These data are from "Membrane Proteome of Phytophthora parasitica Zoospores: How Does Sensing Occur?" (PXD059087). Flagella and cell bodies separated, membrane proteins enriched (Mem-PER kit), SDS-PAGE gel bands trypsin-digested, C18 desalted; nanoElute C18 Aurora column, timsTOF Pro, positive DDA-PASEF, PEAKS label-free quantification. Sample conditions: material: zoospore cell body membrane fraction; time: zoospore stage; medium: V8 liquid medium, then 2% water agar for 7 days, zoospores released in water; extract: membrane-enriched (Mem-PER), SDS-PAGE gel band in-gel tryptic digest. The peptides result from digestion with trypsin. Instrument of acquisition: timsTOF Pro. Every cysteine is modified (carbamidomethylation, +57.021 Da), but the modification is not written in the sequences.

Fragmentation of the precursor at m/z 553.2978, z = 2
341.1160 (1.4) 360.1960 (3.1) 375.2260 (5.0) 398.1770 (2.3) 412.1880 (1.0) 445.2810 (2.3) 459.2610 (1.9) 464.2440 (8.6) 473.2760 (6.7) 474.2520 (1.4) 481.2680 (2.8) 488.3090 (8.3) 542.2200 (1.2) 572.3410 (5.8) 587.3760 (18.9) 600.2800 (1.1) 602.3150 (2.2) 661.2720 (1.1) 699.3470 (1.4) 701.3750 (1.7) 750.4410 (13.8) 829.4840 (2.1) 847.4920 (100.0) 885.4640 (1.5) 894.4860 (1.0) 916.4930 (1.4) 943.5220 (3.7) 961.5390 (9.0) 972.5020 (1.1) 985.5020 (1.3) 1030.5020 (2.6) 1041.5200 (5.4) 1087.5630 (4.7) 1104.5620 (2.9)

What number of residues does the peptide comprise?
Its length is 10 residues.

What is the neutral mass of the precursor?
1104.581 Da, from (m/z − 1.00728) × 2.

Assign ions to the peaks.
847.49 (y7), 587.38 (y5), 750.44 (y6), 961.54 (y8), 488.31 (y4), 473.28 (internal PYVI), 572.34 (internal PYVIV), 375.23 (y3), 943.52 (y8-H2O), 481.27 (y8++), 829.48 (y7-H2O), 600.28 (b6-H2O)

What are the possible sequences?
GSNPYVIVEK
Confidence: 99%

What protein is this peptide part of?
Uncharacterized protein (AM587_10004340, A0A0W8CW84), residues 1235 to 1244 (shared; other genes: 4).

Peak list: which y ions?
y3, y4, y5, y6, y7 and y8.